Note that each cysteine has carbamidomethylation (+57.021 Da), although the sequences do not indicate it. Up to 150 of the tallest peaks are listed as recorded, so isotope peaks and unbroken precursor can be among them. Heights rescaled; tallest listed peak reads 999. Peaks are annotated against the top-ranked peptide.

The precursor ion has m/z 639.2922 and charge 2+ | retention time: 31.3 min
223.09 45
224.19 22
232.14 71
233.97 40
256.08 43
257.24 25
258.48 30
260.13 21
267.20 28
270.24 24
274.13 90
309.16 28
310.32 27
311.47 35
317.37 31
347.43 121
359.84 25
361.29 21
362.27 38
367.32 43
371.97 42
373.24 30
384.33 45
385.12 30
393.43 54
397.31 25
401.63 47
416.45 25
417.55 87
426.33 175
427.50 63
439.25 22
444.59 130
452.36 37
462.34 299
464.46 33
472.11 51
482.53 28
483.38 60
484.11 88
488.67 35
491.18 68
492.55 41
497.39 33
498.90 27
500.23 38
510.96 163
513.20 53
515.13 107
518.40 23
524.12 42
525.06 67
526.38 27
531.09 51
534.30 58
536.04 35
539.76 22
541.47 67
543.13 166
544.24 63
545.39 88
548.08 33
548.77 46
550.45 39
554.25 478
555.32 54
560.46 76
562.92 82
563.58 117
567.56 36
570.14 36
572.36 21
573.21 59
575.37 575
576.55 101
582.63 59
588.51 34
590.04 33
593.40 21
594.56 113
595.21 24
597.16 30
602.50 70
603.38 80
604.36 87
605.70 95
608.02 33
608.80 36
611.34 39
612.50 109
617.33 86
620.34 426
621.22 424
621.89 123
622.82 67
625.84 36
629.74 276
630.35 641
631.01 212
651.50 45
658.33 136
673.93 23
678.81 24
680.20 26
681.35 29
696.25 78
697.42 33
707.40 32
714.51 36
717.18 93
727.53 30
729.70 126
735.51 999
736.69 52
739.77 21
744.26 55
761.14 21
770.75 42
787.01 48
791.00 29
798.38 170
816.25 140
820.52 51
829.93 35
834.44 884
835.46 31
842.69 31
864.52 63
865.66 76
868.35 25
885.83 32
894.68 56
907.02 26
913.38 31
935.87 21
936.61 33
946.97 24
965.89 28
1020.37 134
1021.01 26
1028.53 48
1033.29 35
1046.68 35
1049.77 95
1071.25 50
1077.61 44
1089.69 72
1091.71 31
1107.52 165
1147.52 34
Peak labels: 232.14 (y2); 347.43 (y3); 426.33 (b4-18); 427.50 (b4-18 M+1); 462.34 (y4); 510.96 (y9(2+)); 543.13 (b5); 544.24 (b5 M+1); 545.39 (y5-18 or y10-18(2+)); 554.25 (y10(2+)); 620.34 (y6); 630.35 (precursor-18(2+)); 658.33 (b6); 735.51 (y7); 736.69 (y7 M+1); 798.38 (b8-18); 834.44 (y8); 835.46 (y8 M+1); 1020.37 (y9); 1028.53 (b10-18); 1107.52 (y10)
Candidate: AVSWVDGTDDGR 0.99
Theoretical neutral mass: 1276.5684 Da
Precursor error: +1.1 ppm
Explained intensity: 42%
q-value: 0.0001
Measured neutral mass: 1276.570 Da
Residues the ladder does not order: A1-V2, G7-T8, G11-R12

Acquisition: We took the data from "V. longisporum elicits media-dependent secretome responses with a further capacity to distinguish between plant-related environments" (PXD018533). Organism(s): Verticillium longisporum. Experimental condition: strain: Vl43; material: culture supernatant (exoproteome); medium: simulated xylem medium; time: 4 days in test medium after 4 days pre-culture. For digestion, trypsin was used. The measurements used LTQ Orbitrap Velos as the mass spectrometer and CID for fragmentation. Fragment m/z values are accurate only to about 0.5.